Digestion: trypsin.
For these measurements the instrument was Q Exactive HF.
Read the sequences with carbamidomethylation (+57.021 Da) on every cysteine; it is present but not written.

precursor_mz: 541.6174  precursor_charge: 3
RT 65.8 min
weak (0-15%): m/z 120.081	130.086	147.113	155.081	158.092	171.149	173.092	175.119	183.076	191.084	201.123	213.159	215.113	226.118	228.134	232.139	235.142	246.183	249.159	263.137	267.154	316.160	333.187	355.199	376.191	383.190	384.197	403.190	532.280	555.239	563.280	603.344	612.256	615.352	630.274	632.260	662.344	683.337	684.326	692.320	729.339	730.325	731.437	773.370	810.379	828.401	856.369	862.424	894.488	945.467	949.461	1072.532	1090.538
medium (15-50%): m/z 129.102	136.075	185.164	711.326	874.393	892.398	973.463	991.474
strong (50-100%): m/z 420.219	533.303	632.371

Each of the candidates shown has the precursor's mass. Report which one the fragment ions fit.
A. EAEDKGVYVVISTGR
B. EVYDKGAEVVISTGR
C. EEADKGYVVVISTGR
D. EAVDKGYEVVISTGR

Select A (EAEDKGVYVVISTGR). Count the b and y ions that match: 14 for A, 12 for B, 12 for C and 12 for D.

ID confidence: 99%
Fragment assignments: y5 = 533.303, y4 = 420.219, y6 = 632.371, imm(Y) = 136.075, b8-H2O = 874.393, b8 = 892.398, b9 = 991.474, b7-H2O = 711.326, b9-H2O = 973.463, internal VI-CO = 185.164, y7 = 731.437, y3 = 333.187, y1 = 175.119, b7 = 729.339, internal IS = 201.123, a2 = 173.092, b10 = 1090.538, b6 = 630.274, y4-NH3 = 403.190, internal VY-CO = 235.142, y2-NH3 = 215.113, y3-NH3 = 316.160, b6-H2O = 612.256, y2 = 232.139, y1-NH3 = 158.092, b5-H2O = 555.239, y8 = 894.488, internal VI = 213.159, b2-H2O = 183.076, b10-H2O = 1072.532, y6-NH3 = 615.352, internal VY = 263.137, y5²⁺ = 267.154